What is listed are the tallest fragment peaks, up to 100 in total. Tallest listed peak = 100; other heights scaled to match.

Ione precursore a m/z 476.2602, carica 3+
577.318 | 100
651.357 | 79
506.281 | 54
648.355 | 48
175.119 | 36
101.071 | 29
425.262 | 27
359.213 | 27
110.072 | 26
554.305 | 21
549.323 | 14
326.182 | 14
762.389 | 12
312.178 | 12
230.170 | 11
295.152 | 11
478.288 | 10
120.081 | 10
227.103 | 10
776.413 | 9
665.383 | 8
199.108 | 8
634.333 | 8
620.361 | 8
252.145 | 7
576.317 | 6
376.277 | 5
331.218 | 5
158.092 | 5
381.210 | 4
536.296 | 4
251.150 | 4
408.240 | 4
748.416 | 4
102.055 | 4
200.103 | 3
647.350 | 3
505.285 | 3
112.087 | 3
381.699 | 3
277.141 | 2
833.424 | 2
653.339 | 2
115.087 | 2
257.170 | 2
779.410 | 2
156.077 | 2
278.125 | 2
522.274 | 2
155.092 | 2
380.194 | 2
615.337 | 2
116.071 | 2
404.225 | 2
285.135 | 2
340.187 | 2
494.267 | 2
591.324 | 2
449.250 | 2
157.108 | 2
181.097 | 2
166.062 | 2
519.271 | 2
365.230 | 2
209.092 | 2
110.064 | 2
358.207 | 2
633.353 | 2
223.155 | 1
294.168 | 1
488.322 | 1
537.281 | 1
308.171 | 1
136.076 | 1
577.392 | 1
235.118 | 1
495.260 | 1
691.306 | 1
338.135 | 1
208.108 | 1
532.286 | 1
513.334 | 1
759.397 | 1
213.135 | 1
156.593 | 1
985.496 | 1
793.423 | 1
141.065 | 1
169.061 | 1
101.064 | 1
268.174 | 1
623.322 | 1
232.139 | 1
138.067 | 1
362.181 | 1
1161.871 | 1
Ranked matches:
- [TMT6plex]-EFAAQPEIHR (99%)
Mods: a TMT 6/10/11-plex tag on the N-terminus; Molecular formula: C61[13C]4H100N17[15N]O18; Backbone bonds with an ion: 9 of 9; From protein: Phosphatidylinositol-3-phosphatase SAC1 (SACM1L, A0A8V0Z8V8); Residues: 198-207; Protein's organism: Gallus gallus; Neutral mass: 1425.759 Da; Residues whose order the peaks leave open: none
Fragment annotation: 175.119 y1, 312.178 y2, 156.593 y2++, 425.262 y3, 213.135 y3++, 554.305 y4, 651.357 y5, 326.182 y5++, 779.410 y6, 359.213 b1, 506.281 b2, 577.318 b3, 648.355 b4, 776.413 b5, 157.108 y1-H2O, 158.092 y1-NH3, 294.168 y2-H2O, 295.152 y2-NH3, 408.240 y3-NH3, 536.296 y4-H2O, 537.281 y4-NH3, 634.333 y5-NH3, 762.389 y6-NH3, 381.210 y6-H2O++, 381.699 y6-NH3++, 833.424 y7-NH3, 331.218 a1, 478.288 a2, 549.323 a3, 620.361 a4, 748.416 a5, 199.108 int(PE-CO), 200.103 int(AQ), 209.092 int(PE-H2O), 223.155 int(IH-CO), 227.103 int(PE), 251.150 int(IH), 340.187 int(PEI), 362.181 int(EIH-H2O), 380.194 int(EIH), 101.071 Q immonium, 102.055 E immonium, 110.072 H immonium, 112.087 R-NH3 immonium, 120.081 F immonium, 230.170 intact tag

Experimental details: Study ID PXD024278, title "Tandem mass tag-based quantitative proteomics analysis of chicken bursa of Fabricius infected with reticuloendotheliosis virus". In terms of species, the sample is from Gallus gallus. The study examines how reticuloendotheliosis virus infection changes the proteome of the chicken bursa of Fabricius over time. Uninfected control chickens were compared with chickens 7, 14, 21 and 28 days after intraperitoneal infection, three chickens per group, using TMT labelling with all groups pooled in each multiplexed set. Sample conditions: strain: specific-pathogen-free chicken; material: bursa of Fabricius; fraction: 5. The digest was prepared with trypsin. Spectra were acquired by HCD fragmentation; the instrument was Q Exactive Plus.